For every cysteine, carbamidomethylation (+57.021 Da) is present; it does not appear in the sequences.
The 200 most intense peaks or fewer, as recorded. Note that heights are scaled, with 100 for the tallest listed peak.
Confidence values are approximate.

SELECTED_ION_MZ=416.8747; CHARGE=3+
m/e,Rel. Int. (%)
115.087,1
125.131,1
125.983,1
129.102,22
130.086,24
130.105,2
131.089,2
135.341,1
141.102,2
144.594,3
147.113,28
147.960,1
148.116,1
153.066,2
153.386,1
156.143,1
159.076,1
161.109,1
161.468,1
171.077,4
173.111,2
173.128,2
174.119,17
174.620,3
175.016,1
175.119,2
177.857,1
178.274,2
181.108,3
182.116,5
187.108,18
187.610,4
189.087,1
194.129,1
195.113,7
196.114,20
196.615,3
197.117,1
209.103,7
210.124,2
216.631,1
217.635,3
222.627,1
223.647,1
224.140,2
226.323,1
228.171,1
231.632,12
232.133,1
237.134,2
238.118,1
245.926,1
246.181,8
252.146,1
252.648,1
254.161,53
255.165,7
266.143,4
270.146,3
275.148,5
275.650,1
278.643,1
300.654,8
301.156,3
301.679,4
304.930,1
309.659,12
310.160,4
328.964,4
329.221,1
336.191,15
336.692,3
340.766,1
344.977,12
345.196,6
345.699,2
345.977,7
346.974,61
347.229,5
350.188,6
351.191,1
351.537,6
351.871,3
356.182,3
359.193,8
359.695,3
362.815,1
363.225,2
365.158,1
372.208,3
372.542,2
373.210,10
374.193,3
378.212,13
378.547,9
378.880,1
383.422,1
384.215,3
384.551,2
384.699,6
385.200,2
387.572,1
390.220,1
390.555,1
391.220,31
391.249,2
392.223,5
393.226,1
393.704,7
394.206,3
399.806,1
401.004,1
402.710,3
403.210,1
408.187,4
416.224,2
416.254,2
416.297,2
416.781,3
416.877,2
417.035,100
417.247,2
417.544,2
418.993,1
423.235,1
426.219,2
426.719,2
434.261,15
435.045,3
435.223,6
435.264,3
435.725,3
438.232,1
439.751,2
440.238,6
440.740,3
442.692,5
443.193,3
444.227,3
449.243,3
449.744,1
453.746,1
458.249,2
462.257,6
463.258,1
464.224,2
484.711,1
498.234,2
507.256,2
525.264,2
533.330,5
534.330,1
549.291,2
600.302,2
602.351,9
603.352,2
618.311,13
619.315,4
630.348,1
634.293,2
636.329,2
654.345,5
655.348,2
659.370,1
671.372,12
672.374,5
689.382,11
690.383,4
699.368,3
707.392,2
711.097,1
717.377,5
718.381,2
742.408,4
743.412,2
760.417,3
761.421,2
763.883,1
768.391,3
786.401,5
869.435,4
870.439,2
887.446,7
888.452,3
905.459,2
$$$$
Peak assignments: y1 +K (147.113) | y2 +V (246.181) | y3 +T (347.229) | y3^2+ (174.119) | y4 +S (434.261) | y4^2+ (217.635) | y5 +V (533.330) | y9^2+ (498.234) | b2 +RP (254.161) | b3 +H (391.220) | b3^2+ (196.114) | b4 +A (462.257) | b4^2+ (231.632) | b5 +S (549.291) | b5^2+ (275.148) | y1-H2O (129.102) | y1-NH3 (130.086) | y2-H2O (228.171) | y3-H2O (329.221) | y4-H2O (416.254) | y6-H3PO4 (602.351) | y6-H3PO4^2+ (301.679) | y7-H3PO4 (689.382) | y7-H3PO4^2+ (345.196) | y8-H3PO4 (760.417) | y9-H3PO4^2+ (449.243) | b2-NH3 (237.134) | b3-H2O (373.210) | b3-NH3 (374.193) | b3-H2O^2+ (187.108) | b4-H2O^2+ (222.627) | b5-H2O^2+ (266.143) | b6-H3PO4 (618.311) | b6-H3PO4^2+ (309.659) | b7-H3PO4 (717.377) | b7-H3PO4^2+ (359.193) | b8-H3PO4^2+ (402.710) | b8-H2O^2+ (442.692) | b9-H3PO4 (905.459) | a3 (363.225) | precursor-H3PO4^3+ (384.215) | precursor^3+ (416.877) | int(AS) (159.076) | int(ST-H2O) (171.077) | int(HA-CO) (181.108) | int(ST) (189.087) | int(HA) (209.103) | y1-H2O iso1 (130.105) | y1-NH3 iso1 (131.089) | y1 iso1 (148.116) | y3^2+ iso1 (174.620) | b3-H2O^2+ iso1 (187.610) | b3^2+ iso1 (196.615) | b3^2+ iso2 (197.117) | b4^2+ iso1 (232.133) | b2 iso1 (255.165) | b5^2+ iso1 (275.650) | b6-H3PO4^2+ iso1 (310.160) | y7-H3PO4^2+ iso1 (345.699) | b7-H3PO4^2+ iso1 (359.695) | precursor-H3PO4^3+ iso1 (384.551) | b3 iso1 (392.223) | b3 iso2 (393.226) | b8-H3PO4^2+ iso1 (403.210) | y4 iso1 (435.264) | b8-H2O^2+ iso1 (443.193) | y9-H3PO4^2+ iso1 (449.744) | b4 iso1 (463.258) | y5 iso1 (534.330) | y6-H3PO4 iso1 (603.352) | b6-H3PO4 iso1 (619.315) | y7-H3PO4 iso1 (690.383) | b7-H3PO4 iso1 (718.381) | y8-H3PO4 iso1 (761.421)
Leading candidate: RPHASS(+79.97)VSTVK, high
Calculated monoisotopic mass: 1247.6024 Da
Precursor mass error: -0.1 ppm
Precursor neutral mass: 1247.602 Da
Order not fixed by the main ion series: R1-P2

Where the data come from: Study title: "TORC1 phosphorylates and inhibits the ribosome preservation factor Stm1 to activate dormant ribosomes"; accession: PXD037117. The study covers Saccharomyces cerevisiae and Homo sapiens. Recorded for this sample: extract: phosphopeptides (Fe(III)-IMAC enrichment). The measurements were made on Orbitrap Fusion Lumos.